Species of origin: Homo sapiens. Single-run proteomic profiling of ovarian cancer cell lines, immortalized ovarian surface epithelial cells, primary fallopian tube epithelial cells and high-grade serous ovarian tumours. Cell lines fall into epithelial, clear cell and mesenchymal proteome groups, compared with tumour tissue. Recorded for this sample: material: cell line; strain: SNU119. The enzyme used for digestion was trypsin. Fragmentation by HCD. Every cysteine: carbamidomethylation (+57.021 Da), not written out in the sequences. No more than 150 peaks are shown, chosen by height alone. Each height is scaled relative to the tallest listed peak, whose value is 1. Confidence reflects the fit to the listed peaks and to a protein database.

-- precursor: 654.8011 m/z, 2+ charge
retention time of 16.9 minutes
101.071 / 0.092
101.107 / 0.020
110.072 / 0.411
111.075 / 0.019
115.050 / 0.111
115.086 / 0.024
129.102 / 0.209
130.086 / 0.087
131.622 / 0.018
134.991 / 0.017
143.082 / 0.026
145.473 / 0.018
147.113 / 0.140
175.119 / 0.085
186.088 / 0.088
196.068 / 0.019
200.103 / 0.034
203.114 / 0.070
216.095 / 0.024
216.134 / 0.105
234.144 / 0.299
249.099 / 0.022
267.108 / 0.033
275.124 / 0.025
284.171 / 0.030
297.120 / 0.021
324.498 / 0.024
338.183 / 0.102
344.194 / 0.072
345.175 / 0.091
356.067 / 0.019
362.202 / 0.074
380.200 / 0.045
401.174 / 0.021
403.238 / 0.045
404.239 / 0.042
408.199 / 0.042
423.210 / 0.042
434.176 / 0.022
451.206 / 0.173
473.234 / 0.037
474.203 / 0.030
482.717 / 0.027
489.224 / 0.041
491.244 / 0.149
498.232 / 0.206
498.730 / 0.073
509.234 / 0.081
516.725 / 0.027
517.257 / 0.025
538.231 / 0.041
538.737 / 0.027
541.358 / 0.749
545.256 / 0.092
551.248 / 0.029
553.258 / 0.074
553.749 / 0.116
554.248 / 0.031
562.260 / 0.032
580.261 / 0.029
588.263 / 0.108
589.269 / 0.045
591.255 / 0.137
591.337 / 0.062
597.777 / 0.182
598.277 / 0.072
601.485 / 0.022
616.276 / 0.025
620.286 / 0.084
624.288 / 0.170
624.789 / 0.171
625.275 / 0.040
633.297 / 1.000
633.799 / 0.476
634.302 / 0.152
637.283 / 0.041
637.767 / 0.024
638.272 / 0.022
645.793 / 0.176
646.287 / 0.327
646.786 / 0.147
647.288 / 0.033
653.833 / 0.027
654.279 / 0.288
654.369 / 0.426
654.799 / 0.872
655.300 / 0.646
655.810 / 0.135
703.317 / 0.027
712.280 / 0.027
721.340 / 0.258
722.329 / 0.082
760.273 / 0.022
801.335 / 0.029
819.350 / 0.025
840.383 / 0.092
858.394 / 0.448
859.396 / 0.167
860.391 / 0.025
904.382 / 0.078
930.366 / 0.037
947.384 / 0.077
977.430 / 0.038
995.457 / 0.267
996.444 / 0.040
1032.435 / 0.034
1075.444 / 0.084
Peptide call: [+43.0058]-AAQHHTEEQSK, 0.99
Mods: carbamylation on the N-terminus; Formula: C52H81N19O21; Monoisotopic mass: 1307.5854 Da; Protein match: RNA-binding protein 28 (RBM28, Q9NW13); Position in protein: 623-633; Organism: Homo sapiens; Residues whose order the peaks leave open: none
Peak assignments:
101.07 → imm(Q)
101.11 → imm(K)
110.07 → imm(H)
111.08 → imm(H) isotope
115.05 → b(1)
129.10 → y(1)-H2O
130.09 → y(1)-NH3
147.11 → y(1)
186.09 → b(2)
200.10 → int AQ
216.13 → y(2)-H2O
234.14 → y(2)
275.12 → int HH
297.12 → b(3)-NH3
344.19 → y(3)-H2O
345.18 → y(3)-NH3
362.20 → y(3)
401.17 → b(7)-NH3 2+
423.21 → a(4)
434.18 → b(4)-NH3
451.21 → b(4)
473.23 → y(4)-H2O
474.20 → b(8) 2+
489.22 → y(8)-H2O 2+
491.24 → y(4)
498.23 → y(8) 2+
498.73 → y(8) 2+ isotope
538.23 → b(9) 2+
538.74 → b(9) 2+ isotope
553.26 → y(9)-H2O 2+
553.75 → y(9)-NH3 2+
554.25 → y(9)-NH3 2+ isotope
562.26 → y(9) 2+
588.26 → b(5)
589.27 → b(5) isotope
597.78 → y(10) 2+
598.28 → y(10) 2+ isotope
620.29 → y(5)
645.79 → precursor-H2O 2+
646.29 → precursor-NH3 2+
646.79 → precursor-NH3 2+ isotope
647.29 → precursor-NH3 2+ 2nd isotope
654.80 → precursor 2+
655.30 → precursor 2+ isotope
703.32 → y(6)-H2O
721.34 → y(6)
801.34 → b(7)-NH3
840.38 → y(7)-H2O
858.39 → y(7)
859.40 → y(7) isotope
930.37 → b(8)-NH3
947.38 → b(8)
977.43 → y(8)-H2O
995.46 → y(8)
1075.44 → b(9)